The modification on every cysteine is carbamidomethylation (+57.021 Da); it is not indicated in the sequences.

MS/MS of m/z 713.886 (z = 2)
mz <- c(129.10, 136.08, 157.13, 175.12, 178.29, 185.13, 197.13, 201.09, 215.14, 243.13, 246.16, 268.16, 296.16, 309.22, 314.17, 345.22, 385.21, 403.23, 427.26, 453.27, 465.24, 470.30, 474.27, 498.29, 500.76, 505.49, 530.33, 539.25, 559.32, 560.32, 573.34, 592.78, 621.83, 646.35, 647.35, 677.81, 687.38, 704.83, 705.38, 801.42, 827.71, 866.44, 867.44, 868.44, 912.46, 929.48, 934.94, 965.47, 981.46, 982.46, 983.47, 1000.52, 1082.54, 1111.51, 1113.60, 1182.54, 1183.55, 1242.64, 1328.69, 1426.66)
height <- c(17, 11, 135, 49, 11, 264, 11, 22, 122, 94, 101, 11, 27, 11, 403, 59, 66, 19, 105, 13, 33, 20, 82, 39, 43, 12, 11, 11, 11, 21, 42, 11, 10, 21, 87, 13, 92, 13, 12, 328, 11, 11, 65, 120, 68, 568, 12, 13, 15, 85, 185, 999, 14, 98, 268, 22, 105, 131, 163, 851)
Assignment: ALEIAQNNVEVAR [0.99]
Modifications: none; Formula: C60H103N19O21; Cleavages seen: 11 of 12; From protein: E3 ubiquitin-protein ligase CBL-B (Cblb, Q3TTA7); Residues: 952-964; Organism: Mus musculus; Measured neutral mass: 1425.757 Da; Order not shown by the fragments: A1-L2
Peak annotations: a2 = 157.13; y1 = 175.12; b2 = 185.13; internal LE-CO = 215.14; internal LE = 243.13; y2 = 246.16; b3-H2O = 296.16; b3 = 314.17; y3 = 345.22; b4 = 427.26; y8^2 = 465.24; a5 = 470.30; y4 = 474.27; b5 = 498.29; y9^2 = 500.76; y5 = 573.34; y11^2 = 621.83; y6 = 687.38; precursor-NH3^2 = 705.38; y7 = 801.42; y8-NH3 = 912.46; y8 = 929.48; y9 = 1000.52; b10 = 1082.54; y10 = 1113.60; y11 = 1242.64

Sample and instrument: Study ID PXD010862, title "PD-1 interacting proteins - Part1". Biological source: Mus musculus. Recorded for this sample: material: CD4+ effector T cells; extract: Strep-Tactin affinity purification of PD-1 complexes. Enzymatic digestion was performed using trypsin. Data were collected on Orbitrap Fusion Lumos. Note that fragments of known charge are reported as if singly charged.